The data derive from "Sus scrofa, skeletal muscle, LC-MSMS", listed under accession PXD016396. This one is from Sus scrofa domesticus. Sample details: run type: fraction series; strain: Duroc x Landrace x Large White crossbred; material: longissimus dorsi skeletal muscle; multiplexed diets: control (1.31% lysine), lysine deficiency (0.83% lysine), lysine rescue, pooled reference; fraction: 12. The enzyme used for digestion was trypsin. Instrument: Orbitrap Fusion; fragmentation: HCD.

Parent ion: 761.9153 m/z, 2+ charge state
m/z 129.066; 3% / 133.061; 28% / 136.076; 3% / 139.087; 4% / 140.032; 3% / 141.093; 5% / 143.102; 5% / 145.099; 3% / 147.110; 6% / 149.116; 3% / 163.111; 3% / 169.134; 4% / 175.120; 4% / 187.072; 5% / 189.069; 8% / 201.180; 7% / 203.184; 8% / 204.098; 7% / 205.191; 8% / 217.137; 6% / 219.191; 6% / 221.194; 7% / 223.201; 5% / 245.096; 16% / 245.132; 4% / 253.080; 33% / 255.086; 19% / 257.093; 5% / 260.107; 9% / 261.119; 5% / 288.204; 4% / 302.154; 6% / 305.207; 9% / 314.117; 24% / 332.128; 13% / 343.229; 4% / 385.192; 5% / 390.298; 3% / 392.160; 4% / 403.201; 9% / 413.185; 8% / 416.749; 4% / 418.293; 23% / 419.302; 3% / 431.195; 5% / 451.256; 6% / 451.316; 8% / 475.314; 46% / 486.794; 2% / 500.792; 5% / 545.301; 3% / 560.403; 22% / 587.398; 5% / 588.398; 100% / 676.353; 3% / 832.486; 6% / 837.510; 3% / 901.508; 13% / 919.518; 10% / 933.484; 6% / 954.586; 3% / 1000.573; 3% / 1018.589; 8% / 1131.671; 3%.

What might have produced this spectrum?
(itraq8)-LGIPM(ox)SVLMGAN
Confidence: very likely
Not ruled out: (itraq8)-LGIP(ox)MSVLMGAN (long shot)
The peaks do not settle the modification site.

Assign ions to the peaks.
129.066 = internal-GA, 133.061 = y1, 187.072 = y2-NH3, 189.069 = internal-MG, 204.098 = y2, 217.137 = internal-LM-CO, 245.096 = internal-PM(ox), 245.132 = internal-LM, 260.107 = internal-MGA, 261.119 = y3, 302.154 = internal-LMG, 314.117 = internal-PM(ox)S-H2O, 332.128 = internal-PM(ox)S, 390.298 = a1, 392.160 = y4, 418.293 = b1, 431.195 = internal-PM(ox)SV, 475.314 = b2, 560.403 = a3, 588.398 = b3, 832.486 = b5, 901.508 = b6-H2O, 919.518 = b6, 954.586 = b7-CH4SO, 1000.573 = b7-H2O, 1018.589 = b7, 1131.671 = b8